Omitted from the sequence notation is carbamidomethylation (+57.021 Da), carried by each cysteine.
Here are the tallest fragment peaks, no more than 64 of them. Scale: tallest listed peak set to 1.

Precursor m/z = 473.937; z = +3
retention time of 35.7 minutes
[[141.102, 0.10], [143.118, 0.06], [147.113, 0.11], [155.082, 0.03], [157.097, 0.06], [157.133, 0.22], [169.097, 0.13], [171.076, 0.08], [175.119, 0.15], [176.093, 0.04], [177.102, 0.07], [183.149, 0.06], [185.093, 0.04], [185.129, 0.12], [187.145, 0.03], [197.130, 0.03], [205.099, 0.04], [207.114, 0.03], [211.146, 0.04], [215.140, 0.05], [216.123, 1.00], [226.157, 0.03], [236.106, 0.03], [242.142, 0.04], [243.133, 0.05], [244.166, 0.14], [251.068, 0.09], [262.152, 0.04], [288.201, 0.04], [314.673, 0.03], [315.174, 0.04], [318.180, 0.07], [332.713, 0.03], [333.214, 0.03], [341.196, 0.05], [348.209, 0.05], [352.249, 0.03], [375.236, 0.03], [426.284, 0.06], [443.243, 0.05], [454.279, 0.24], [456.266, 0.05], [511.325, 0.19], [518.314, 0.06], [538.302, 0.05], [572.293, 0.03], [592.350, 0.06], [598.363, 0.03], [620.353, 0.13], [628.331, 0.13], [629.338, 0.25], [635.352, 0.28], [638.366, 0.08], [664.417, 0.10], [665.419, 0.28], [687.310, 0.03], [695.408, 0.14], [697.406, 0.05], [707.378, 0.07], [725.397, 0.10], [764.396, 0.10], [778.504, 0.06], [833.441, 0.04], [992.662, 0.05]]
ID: RPSLPSSPSPGLPK, 0.99
Modifications: none | Chemical formula: C63H106N18O19 | Bonds covered: 8 of 13 | Species: Homo sapiens | Order not fixed by the main ion series: R1-S3, P5-S6, P10-L12
Matched peaks:
| m/z | ion |
|---|---|
| 147.113 | y1 |
| 244.166 | y2 |
| 511.325 | y5 |
| 598.363 | y6 |
| 695.408 | y7 |
| 348.209 | y7++ |
| 341.196 | b3 |
| 454.279 | b4 |
| 638.366 | b6 |
| 725.397 | b7 |
| 226.157 | y2-H2O |
| 620.353 | b6-H2O |
| 707.378 | b7-H2O |
| 426.284 | a4 |
| 697.406 | a7 |
Likely also present: ALEPYISR/2 at m/z 474.76, with y1 175.119, b2 185.129, y2 262.152, y3 375.236, y4 538.302, y5 635.352, y6 764.396

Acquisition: This sample is of Homo sapiens origin. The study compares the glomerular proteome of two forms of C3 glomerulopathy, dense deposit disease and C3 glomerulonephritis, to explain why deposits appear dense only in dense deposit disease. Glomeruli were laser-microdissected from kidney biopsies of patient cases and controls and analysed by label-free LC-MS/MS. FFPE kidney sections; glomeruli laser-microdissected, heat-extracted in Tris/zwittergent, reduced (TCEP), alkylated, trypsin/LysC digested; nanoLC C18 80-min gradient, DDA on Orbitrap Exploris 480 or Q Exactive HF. Sample conditions: material: laser-microdissected glomeruli (FFPE kidney biopsy); clinical group: C3 glomerulonephritis. Peptides were produced with trypsin as the protease.